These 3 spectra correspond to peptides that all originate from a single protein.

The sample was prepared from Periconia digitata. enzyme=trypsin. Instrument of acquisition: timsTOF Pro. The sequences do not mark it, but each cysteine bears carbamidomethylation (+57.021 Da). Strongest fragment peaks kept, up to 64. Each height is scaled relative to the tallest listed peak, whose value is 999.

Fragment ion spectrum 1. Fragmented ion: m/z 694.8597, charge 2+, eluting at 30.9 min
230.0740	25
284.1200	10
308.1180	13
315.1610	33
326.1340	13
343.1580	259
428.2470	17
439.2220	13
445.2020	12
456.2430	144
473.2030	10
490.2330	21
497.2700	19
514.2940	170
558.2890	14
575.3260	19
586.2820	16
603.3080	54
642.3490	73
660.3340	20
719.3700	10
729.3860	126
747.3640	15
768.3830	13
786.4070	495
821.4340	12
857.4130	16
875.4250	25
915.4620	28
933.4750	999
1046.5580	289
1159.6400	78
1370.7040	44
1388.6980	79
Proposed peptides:
* NDLIFGSQPELR (0.99)
Ion assignments:
933.4750  y8
786.4070  y7
1046.5580  y9
343.1580  b3
514.2940  y4
456.2430  b4
729.3860  y6
1159.6400  y10
642.3490  y5
603.3080  b5
315.1610  a3
915.4620  y8-H2O
230.0740  b2
875.4250  b8
660.3340  b6
497.2700  y4-NH3
428.2470  a4
857.4130  b8-H2O
586.2820  b5-NH3
747.3640  b7
326.1340  b3-NH3
439.2220  b4-NH3
719.3700  a7

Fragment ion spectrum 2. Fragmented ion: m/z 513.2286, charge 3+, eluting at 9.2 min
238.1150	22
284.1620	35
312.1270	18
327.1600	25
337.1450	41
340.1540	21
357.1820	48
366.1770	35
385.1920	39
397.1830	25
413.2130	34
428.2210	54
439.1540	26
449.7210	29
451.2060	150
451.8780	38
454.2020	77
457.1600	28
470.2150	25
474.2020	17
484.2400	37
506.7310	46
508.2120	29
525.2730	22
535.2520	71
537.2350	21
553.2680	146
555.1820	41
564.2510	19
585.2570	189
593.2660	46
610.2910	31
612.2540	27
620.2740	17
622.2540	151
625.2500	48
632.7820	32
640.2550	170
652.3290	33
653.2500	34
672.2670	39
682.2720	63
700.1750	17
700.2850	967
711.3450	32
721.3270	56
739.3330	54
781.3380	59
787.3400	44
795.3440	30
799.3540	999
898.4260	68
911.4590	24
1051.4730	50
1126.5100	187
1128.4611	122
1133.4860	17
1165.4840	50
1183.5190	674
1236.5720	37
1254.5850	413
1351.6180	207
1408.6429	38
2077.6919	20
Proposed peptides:
* EGPAGGGGGVVDGDEHK (0.99)
Ion assignments:
799.3540  y7
700.2850  y6
1183.5190  y13
1254.5850  y14
1351.6180  y15
585.2570  y5
1126.5100  y12
622.2540  b9-H2O
535.2520  y11^2
898.4260  y8
682.2720  y6-H2O
781.3380  y7-H2O
721.3270  b10-H2O
739.3330  b10
1051.4730  y11-H2O
506.7310  y10^2
337.1450  b4-H2O
1408.6429  y16
1236.5720  y14-H2O
413.2130  y3
508.2120  b7-H2O
449.7210  y8^2
439.1540  internal GDEH
397.1830  internal PAGGGG
470.2150  y16^3

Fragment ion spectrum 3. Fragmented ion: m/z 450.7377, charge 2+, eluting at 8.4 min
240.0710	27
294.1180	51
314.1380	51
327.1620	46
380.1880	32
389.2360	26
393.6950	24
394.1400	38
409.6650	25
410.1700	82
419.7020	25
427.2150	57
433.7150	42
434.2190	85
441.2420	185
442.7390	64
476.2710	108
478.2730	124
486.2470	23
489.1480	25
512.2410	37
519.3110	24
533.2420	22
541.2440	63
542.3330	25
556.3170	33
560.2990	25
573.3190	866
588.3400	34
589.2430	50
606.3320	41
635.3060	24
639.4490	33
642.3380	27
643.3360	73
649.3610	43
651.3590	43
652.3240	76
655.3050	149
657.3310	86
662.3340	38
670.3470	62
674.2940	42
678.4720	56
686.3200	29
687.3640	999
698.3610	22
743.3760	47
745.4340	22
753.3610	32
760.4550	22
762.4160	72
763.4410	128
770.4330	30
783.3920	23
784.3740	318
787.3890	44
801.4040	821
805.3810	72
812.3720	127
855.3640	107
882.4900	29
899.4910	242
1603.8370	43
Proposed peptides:
* VNNPSELK (0.99)
Ion assignments:
687.3640  y6
573.3190  y5
801.4040  y7
784.3740  y7-NH3
476.2710  y4
427.2150  internal PSEL
512.2410  b5
389.2360  y3
783.3920  y7-H2O

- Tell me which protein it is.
  Catalase-peroxidase (katG, A0A9W4U6S2).

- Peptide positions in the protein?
  EGPAGGGGGVVDGDEHK (202-218), VNNPSELK (519-526), NDLIFGSQPELR (701-712).

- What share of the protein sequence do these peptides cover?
  They cover 37 of 757 residues (5%).